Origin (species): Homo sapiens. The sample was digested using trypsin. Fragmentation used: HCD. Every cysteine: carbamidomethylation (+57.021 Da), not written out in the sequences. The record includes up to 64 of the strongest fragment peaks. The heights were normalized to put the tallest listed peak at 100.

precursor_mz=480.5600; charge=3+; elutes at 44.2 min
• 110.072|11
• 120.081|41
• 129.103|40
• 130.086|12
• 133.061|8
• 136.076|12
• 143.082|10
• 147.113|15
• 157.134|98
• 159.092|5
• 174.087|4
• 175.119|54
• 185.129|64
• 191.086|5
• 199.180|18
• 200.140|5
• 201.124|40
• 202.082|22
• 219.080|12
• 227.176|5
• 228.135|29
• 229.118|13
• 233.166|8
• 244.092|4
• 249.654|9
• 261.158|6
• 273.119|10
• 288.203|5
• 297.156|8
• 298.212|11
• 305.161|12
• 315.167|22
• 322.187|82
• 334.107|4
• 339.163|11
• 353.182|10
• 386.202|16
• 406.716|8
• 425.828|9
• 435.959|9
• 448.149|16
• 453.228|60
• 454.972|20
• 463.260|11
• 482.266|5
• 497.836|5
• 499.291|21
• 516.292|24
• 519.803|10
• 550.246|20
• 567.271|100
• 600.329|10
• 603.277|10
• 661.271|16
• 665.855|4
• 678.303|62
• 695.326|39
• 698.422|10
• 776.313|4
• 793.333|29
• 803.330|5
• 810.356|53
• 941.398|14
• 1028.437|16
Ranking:
#1 ALINSMDQNMFR	very strong
Mods: none; Elemental formula: C60H98N18O19S2; Cleavages seen: 10 of 11; Neutral mass: 1438.658 Da; Order not shown by the fragments: A1-L2
Ions assigned: 120.081 = imm. F | 157.134 = a2 | 174.087 = internal NS-CO | 175.119 = y1 | 185.129 = b2 | 191.086 = internal SM-CO | 199.180 = internal LI-CO | 200.140 = internal IN-CO | 202.082 = internal NS | 219.080 = internal SM | 227.176 = internal LI | 228.135 = internal IN | 244.092 = internal DQ | 297.156 = internal INS-H2O | 298.212 = b3 | 305.161 = y2-NH3 | 315.167 = internal INS | 322.187 = y2 | 334.107 = internal SMD | 448.149 = internal NSMD | 453.228 = y3 | 482.266 = b5-NH3 | 499.291 = b5 | 550.246 = y4-NH3 | 567.271 = y4 | 678.303 = y5-NH3 | 695.326 = y5 | 793.333 = y6-NH3 | 810.356 = y6 | 941.398 = y7 | 1028.437 = y8